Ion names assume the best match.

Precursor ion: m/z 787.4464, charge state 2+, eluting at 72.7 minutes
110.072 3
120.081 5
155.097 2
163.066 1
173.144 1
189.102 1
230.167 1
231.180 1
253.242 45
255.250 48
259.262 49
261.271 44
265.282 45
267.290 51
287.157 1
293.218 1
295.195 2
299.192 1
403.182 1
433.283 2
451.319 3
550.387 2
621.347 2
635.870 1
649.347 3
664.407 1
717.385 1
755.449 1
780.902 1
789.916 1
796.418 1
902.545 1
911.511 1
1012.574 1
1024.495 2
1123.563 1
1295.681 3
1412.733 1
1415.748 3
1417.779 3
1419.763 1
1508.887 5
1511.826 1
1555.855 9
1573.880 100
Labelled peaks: 451.32 [y1+] | 550.39 [y2+] | 1012.57 [y6+] | 649.35 [b3+] | 796.42 [b4+] | 1024.50 [b6+] | 1123.56 [b7+] | 621.35 [a3+] | 1573.88 [precursor+] | 120.08 [F immonium]
Best candidate: [TMTpro]-QESFNNVK[TMTpro], 0.75
Neutral mass: 1572.878 Da

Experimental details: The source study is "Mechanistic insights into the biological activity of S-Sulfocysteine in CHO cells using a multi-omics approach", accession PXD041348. Source organism: Cricetulus griseus. Enzymatic digestion was performed using trypsin. What were the spectra measured on? timsTOF Pro.